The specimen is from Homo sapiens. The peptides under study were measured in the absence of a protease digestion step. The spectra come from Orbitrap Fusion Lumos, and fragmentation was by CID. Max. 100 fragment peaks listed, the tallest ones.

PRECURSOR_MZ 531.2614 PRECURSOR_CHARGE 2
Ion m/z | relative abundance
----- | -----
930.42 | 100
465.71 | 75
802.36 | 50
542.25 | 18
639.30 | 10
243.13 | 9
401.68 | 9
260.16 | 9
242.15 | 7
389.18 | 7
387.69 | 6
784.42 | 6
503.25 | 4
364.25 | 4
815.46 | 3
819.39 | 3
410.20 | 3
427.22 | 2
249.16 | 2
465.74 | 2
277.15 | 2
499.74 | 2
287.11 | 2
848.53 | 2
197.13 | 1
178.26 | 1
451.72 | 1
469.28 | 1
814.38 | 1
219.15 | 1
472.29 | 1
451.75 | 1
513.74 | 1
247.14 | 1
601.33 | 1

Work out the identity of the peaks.
260.16 -> y2 | 427.22 -> b4 | 542.25 -> b5 | 639.30 -> b6 | 802.36 -> b7 | 930.42 -> b8 | 242.15 -> y2-H2O | 243.13 -> y2-NH3 | 503.25 -> y4-NH3 | 389.18 -> internal PYQ

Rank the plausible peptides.
LPSEDPYQL
Confidence: firm
Runners-up: none in contention

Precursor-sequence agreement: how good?
Against the calculated m/z of 531.2611, the error is +0.5 ppm.